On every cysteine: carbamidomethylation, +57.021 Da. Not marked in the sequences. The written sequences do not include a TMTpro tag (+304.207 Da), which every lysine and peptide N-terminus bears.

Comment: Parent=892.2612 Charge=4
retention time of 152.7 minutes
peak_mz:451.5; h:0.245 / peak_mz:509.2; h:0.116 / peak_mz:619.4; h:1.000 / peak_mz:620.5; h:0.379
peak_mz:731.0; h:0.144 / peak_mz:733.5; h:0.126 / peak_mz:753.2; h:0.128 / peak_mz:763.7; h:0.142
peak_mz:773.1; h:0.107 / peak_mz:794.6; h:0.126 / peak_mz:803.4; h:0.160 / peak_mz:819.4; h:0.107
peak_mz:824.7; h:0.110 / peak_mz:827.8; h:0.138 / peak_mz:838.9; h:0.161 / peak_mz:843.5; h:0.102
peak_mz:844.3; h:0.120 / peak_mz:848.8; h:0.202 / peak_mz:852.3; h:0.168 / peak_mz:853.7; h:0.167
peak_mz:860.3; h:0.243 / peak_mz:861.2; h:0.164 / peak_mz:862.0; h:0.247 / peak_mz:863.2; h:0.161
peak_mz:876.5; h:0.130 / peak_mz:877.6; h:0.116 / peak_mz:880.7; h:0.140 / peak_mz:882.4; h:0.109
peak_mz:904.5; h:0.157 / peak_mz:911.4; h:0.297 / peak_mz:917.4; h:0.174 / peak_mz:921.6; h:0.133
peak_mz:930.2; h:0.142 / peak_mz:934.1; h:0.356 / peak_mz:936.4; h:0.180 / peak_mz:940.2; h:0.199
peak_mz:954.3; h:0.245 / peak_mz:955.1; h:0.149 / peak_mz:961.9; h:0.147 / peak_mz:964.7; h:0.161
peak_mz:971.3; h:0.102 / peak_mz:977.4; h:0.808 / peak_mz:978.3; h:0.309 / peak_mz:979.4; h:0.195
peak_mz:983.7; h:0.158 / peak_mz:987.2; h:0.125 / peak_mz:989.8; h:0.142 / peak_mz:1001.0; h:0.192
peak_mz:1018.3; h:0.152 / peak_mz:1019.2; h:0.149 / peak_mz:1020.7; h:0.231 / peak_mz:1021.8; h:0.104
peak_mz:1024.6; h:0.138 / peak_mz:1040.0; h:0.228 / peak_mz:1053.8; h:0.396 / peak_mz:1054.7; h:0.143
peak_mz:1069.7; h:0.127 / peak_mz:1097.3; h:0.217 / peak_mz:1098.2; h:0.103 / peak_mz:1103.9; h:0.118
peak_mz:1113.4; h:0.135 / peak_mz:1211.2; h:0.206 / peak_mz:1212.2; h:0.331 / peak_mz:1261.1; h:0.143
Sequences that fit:
1. FLVVLNFGDVGLSAGLQASDLPASASLPAK (prob. 0.60)
Observed mass: 3565.016 Da
Identified fragments:
m/z 619.4: y3
m/z 977.4: y7
m/z 1053.8: b18^2
m/z 620.5: y3 M+1
m/z 978.3: y7 M+1
m/z 954.3: b16^2
m/z 451.5: y1
m/z 1097.3: b19^2
m/z 1211.2: b21^2
m/z 1018.3: b17^2
m/z 876.5: b5
m/z 819.4: y5

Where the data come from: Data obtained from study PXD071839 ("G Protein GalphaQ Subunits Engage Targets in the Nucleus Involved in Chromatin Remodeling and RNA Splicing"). organism=Homo sapiens. Proximity labeling screen to identify signaling partners of the G protein alpha subunit Galphaq in HEK293A cells using TurboID fused to wild-type or constitutively active (Q209L) Galphaq, with a plasma membrane-targeted TurboID-CaaX as a non-specific control, each in triplicate. Biotinylated proteins were captured by streptavidin and quantified by TMT10plex multiplexed LC-MS/MS. Experimental condition: strain: HEK293A; material: cells; extract: streptavidin pulldown of biotinylated proteins; multiplexed conditions: Galphaq(Q209L)-TurboID, Galphaq(wild type)-TurboID, TurboID-CaaX control. Protease: trypsin. The mass spectrometer used was Orbitrap Fusion, with CID as the fragmentation method. Fragment tolerance: 0.5 m/z.